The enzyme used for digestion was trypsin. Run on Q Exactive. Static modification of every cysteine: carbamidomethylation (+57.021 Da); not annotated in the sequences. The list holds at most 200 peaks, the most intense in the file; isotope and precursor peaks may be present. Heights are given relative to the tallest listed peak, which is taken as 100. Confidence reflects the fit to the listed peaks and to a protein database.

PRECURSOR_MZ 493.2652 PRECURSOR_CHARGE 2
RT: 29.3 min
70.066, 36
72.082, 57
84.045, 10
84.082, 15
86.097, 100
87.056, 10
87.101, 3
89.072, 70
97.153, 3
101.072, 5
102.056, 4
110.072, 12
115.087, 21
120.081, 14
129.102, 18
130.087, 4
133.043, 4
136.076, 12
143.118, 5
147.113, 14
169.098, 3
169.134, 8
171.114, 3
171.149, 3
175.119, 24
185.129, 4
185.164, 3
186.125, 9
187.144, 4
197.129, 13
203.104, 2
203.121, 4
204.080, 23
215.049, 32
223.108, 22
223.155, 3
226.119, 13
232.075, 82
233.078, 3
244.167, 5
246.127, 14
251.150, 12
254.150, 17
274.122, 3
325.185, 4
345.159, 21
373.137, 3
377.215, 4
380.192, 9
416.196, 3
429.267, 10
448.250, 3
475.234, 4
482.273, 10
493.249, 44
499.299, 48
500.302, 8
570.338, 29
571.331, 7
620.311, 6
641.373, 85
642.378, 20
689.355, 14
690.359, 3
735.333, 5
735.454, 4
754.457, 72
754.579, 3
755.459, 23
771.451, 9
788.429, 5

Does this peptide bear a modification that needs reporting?
The answer is no.

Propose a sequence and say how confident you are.
ACLAAPQVR 99%

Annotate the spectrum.
immonium P 70.066; immonium V 72.082; immonium Q-NH3 84.045; immonium L/I 86.097; immonium L/I M+1 87.101; immonium Q 101.072; immonium C(cam) 133.043; AP internal 169.098; y1 175.119; LA internal 185.129; a2 204.080; PQ internal 226.119; b2 232.075; b2 M+1 233.078; CL-CO internal 246.127; CL internal 274.122; PQV internal 325.185; b3 345.159; b4 416.196; y4-NH3 482.273; y4 499.299; y4 M+1 500.302; y5 570.338; y6 641.373; y6 M+1 642.378; y7 754.457; y7 M+1 755.459

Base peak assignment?
The signal at m/z 86.097 is annotated immonium L/I: the immonium ion of leucine or isoleucine.

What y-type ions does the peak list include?
y1, y4, y5, y6 and y7.

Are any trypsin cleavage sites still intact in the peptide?
None.

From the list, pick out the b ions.
b2, b3 and b4.